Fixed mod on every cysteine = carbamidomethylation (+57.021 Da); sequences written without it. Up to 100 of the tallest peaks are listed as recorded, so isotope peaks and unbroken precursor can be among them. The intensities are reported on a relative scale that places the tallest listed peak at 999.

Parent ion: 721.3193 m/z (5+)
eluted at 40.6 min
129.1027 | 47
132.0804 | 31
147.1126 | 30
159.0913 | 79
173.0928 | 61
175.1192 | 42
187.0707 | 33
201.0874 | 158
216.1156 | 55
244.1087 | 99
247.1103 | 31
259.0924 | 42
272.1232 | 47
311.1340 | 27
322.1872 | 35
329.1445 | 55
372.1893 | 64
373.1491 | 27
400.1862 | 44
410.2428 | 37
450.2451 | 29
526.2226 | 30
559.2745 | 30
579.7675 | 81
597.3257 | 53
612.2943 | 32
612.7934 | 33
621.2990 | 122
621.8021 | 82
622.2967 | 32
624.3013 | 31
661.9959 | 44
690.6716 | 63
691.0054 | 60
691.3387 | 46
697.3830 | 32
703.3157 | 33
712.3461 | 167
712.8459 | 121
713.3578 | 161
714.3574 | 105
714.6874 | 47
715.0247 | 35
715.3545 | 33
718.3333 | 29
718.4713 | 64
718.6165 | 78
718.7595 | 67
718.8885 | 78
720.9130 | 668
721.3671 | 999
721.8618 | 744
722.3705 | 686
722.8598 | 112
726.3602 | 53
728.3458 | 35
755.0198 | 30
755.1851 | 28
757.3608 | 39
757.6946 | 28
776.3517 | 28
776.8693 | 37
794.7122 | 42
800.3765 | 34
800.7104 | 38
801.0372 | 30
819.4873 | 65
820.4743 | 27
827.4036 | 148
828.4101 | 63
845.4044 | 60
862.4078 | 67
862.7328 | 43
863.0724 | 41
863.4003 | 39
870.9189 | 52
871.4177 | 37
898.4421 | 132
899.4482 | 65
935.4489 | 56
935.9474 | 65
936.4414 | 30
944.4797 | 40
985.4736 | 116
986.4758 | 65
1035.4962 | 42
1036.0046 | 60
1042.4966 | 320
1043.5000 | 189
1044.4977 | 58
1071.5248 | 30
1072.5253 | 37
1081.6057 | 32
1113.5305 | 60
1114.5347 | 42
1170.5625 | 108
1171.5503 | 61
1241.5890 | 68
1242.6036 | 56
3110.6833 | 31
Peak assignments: 244.11 = b2; 159.09 = W immonium; 862.41 = y24^3; 819.49 = y7; 935.95 = y17^2 iso1; 690.67 = y19^3; 1036.00 = y19^2 iso1; 691.01 = y19^3 iso1; 935.45 = y17^2; 216.12 = a2; 870.92 = y16^2; 129.10 = y1-H2O; 691.34 = y19^3 iso2; 1035.50 = y19^2; 757.36 = y21^3; 800.71 = y22^3 iso1; 871.42 = y16^2 iso1; 776.87 = y14^2; 410.24 = y7^2; 800.38 = y22^3; 147.11 = y1; 936.44 = y17^2 iso2; 757.69 = y21^3 iso1; 373.15 = b3
Likeliest peptide: GWEESGEGWGEEEASLETSDHEGSHAPQPRPPK
P(correct): 0.90
Modified residues: none
Calculated monoisotopic mass: 3601.5618 Da
Precursor mass error: -0.5 ppm
Share of listed intensity explained: 13%
Stretches of unproven order: G1-W2, E4-W9, G10-E11, E13-A14, S15-L16, T18-S19, D20-A26, P27-P32

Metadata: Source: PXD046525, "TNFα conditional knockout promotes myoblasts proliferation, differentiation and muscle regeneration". Source organism: Mus musculus. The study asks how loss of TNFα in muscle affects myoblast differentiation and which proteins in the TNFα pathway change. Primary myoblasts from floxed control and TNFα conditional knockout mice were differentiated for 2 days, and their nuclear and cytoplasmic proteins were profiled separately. Sample details: material: primary myoblasts; genotype: floxed control (Tnf flox); time: 2 days differentiation; extract: nuclear protein fraction. Enzyme: trypsin. Setup: Orbitrap Exploris 480, HCD.